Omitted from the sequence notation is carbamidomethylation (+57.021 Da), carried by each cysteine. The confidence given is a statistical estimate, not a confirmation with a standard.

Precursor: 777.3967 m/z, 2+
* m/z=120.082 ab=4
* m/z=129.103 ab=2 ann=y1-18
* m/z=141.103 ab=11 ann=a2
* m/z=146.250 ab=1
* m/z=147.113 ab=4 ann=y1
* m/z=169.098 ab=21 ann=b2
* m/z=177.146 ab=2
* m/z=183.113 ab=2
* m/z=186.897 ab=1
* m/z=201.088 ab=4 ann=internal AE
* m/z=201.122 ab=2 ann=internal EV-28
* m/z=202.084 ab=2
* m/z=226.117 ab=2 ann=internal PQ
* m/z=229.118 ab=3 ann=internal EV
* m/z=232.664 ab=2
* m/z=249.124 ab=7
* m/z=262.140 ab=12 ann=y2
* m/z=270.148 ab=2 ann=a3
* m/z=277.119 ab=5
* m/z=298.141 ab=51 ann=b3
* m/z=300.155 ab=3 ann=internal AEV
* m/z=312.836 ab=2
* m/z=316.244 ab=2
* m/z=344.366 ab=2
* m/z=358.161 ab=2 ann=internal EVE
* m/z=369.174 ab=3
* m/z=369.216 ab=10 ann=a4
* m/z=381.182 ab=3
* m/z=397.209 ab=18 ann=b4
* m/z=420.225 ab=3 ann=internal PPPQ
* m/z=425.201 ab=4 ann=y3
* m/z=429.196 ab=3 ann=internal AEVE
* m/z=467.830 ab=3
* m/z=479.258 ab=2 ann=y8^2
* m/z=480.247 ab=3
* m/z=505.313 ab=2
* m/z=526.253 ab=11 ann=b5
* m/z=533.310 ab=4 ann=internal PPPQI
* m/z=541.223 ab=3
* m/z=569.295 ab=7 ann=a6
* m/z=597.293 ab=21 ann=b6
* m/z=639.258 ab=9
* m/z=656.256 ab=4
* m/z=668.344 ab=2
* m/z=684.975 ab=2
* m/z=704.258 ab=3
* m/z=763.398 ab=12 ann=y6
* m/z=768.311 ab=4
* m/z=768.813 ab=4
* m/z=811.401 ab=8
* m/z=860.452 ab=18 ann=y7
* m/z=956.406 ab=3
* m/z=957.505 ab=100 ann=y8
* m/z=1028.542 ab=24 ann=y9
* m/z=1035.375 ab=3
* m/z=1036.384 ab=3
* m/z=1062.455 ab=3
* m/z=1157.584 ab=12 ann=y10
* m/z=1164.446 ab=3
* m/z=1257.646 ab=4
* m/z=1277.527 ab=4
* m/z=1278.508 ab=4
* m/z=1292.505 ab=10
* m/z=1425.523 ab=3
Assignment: PAEVEAPPPQIYDK
Chance of being right: 99%
Modifications: none
Share of listed intensity explained: 74%
Observed mass: 1552.779 Da

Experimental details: This sample is of Homo sapiens origin. MS/MS fragmentation: HCD.